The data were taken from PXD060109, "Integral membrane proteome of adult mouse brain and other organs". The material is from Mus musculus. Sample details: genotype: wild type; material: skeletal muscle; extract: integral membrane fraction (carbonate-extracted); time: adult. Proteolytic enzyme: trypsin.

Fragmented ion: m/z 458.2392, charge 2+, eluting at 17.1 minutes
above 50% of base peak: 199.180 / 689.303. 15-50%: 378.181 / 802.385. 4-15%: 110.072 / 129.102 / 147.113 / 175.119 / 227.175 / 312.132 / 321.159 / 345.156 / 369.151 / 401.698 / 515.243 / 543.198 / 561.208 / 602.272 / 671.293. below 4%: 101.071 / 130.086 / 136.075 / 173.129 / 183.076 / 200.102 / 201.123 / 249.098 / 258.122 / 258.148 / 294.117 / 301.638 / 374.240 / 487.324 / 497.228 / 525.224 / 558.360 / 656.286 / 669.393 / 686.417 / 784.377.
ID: IISSHGC(pam)K (strong, 90%)
Precursor mass error: -0.6 ppm
Intensity explained: 88%
Backbone bonds with an ion: 7 of 7
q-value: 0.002
Species: Mus musculus
Order taken from the database: none
Matched peaks:
* 147.113 = y1
* 321.159 = y2
* 378.181 = y3
* 515.243 = y4
* 258.122 = y4++
* 602.272 = y5
* 301.638 = y5++
* 689.303 = y6
* 345.156 = y6++
* 802.385 = y7
* 401.698 = y7++
* 227.175 = b2
* 129.102 = y1-H2O
* 130.086 = y1-NH3
* 497.228 = y4-H2O
* 671.293 = y6-H2O
* 784.377 = y7-H2O
* 199.180 = a2
* 173.129 = internal IS-CO
* 201.123 = internal IS
* 294.117 = internal SSH-H2O
* 312.132 = internal SSH
* 369.151 = internal SSHG
* 110.072 = immonium H